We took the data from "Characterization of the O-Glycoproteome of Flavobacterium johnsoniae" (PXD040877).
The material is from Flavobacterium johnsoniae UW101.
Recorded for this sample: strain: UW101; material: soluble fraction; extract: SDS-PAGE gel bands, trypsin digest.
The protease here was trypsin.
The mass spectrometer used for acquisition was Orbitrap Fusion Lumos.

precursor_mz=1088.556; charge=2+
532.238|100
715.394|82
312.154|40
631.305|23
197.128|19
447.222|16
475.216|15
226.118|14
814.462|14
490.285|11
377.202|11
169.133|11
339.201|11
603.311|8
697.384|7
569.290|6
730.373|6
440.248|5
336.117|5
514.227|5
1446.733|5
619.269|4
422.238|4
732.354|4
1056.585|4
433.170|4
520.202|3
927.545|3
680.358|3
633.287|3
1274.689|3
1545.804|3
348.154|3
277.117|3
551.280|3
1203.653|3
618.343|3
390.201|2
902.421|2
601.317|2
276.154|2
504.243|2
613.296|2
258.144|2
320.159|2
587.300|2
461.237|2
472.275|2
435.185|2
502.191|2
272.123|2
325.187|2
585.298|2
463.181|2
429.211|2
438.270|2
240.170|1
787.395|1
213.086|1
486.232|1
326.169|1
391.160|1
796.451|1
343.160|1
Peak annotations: a2 (169.133), b2 (197.128), internal PQ (226.118), y2-H2O (258.144), internal VGD (272.123), y2 (276.154), internal FE (277.117), b3 (312.154), internal YGV (320.159), internal VPQ (325.187), internal DYG (336.117), internal PQL (339.201), internal VGDA (343.160), internal AFE (348.154), y3 (377.202), internal FEI (390.201), internal GDAF (391.160), internal DYGV (435.185), internal IVPQ (438.270), internal PQLT (440.248), a4 (447.222), internal AFEI (461.237), internal DAFE (463.181), y4-H2O (472.275), b4 (475.216), y4 (490.285), a5 (504.243), b5-H2O (514.227), b5 (532.238), internal PQLTE (569.290), y5-NH3 (601.317), a6 (603.311), b6-H2O (613.296), y5 (618.343), b6 (631.305), y6-H2O (697.384), y6 (715.394), b7 (730.373), b8 (787.395), y7-H2O (796.451), y7 (814.462), b9 (902.421), y8 (927.545), y9 (1056.585), y10 (1203.653), y11 (1274.689), y13 (1446.733), y14 (1545.804)
Leading candidate: [Delta:H(2)C(2)]-VADYGVVGDAFEIVPQLTEK
Certainty: highly likely, 90%
Runners-up: none in contention
PTMs: an acetaldehyde adduct on the N-terminus
Calculated mass: 2175.1100 Da
Share of listed intensity explained: 92%
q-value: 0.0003
Measured neutral mass: 2175.097 Da
Residues whose order the peaks leave open: V1-A2, E19-K20